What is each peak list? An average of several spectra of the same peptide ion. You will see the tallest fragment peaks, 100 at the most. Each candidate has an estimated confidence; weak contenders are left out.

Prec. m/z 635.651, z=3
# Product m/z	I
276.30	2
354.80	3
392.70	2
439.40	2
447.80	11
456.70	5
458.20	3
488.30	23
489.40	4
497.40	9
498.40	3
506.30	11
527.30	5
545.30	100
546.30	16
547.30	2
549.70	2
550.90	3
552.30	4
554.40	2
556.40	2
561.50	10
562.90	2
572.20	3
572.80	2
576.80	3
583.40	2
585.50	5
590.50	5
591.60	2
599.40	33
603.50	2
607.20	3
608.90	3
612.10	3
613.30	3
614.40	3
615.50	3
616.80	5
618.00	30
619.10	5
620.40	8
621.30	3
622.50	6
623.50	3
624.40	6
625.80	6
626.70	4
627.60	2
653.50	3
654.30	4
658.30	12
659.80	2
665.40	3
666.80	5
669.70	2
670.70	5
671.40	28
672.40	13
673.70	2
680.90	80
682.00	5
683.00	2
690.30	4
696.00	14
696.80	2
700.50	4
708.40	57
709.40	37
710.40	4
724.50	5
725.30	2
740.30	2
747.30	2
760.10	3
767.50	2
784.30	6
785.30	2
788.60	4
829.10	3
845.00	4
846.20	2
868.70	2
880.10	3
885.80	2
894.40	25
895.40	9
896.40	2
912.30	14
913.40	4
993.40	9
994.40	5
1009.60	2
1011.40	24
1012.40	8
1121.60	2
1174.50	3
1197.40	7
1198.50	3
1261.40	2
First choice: DTLQNVLQVWYGPDEK
Confidence: 0.99
Close rivals: none found
Mods: none
Formula: C86H129N21O28
Backbone bonds with an ion: 10 of 15
Protein: Vitellogenin-1 (VTG1, P87498)
Taxon: Gallus gallus
Peak assignments: y5 = 545.30, b11++ = 680.90, y6 = 708.40, b10++ = 599.40, y10++ = 618.00, b6 = 671.40, y7 = 894.40, b9 = 1011.40, y4 = 488.30, y5 isotope = 546.30, b8 = 912.30, b6 isotope = 672.40, y11-H2O++ = 658.30, y7++ or b8-H2O++ = 447.80, b9++ = 506.30, y9++ = 561.50, y8++ or b9-H2O++ = 497.40, y8 = 993.40, b9 isotope = 1012.40, b7 = 784.30, y12++ = 724.50, y8 isotope = 994.40, y6-H2O = 690.30, b8 isotope = 913.40, y14++ = 845.00, y4 isotope = 489.40, b5 = 572.20, b4 = 458.20, y9 = 1121.60, b7 isotope = 785.30

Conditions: In terms of species, the sample is from Gallus gallus. MS2 fragmentation method: CID. Expect fragment mass errors of up to 0.5 m/z.